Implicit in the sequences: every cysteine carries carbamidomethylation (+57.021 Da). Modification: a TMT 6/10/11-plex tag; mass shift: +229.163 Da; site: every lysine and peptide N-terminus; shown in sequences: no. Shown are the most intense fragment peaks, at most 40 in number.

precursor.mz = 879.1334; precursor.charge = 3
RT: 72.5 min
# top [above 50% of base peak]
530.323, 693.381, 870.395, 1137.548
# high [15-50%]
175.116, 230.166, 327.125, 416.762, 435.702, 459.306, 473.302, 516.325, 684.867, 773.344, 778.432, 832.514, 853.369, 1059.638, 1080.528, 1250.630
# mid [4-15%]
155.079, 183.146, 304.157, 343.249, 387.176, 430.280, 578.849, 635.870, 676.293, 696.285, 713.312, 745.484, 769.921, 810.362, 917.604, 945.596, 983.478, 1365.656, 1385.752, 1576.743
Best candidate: SKASLNPNDLGPLPPGWEER
Confidence in the match: 0.99
Next best: -
Modifications: only the fixed ones
Formula: C112[13C]8H189N29[15N]2O35
Monoisotopic mass: 2634.4171 Da
Precursor mass error: -14.7 ppm
Protein: E3 ubiquitin-protein ligase NEDD4-like (Nedd4l, Q8CFI0)
Residues: 567-586
Organism: Mus musculus
Measured neutral mass: 2634.378 Da
Order not shown by the fragments: S1-A3, G16-E18
Labelled peaks: 155.079 = GP internal | 175.116 = y1 | 230.166 = intact tag | 304.157 = y2 | 327.125 = PND internal | 387.176 = y6++ | 416.762 = b4++ | 435.702 = y7++ | 473.302 = b5++ | 516.325 = KAS internal | 530.323 = b6++ | 578.849 = b7++ | 635.870 = b8++ | 676.293 = y5 | 684.867 = b9-NH3++ | 693.381 = b9++ | 696.285 = PPGWEE internal | 745.484 = b3 | 769.921 = b11-NH3++ | 773.344 = y6 | 778.432 = b11++ | 832.514 = b4 | 853.369 = y7-NH3 | 870.395 = y7 | 917.604 = a5 | 945.596 = b5 | 983.478 = y8 | 1059.638 = b6 | 1080.528 = y9 | 1137.548 = y10 | 1250.630 = y11 | 1365.656 = y12 | 1385.752 = b9 | 1576.743 = y14

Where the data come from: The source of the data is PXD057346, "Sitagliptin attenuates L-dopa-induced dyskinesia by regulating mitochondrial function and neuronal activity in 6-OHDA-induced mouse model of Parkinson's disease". Source organism: Mus musculus. Conditions of this sample: run type: fraction series; material: striatum; mixed conditions: vehicle + L-dopa and sitagliptin + L-dopa; fraction: fraction 05. Proteins were cut into peptides with trypsin. Spectra were recorded on Orbitrap Exploris 240 using HCD fragmentation.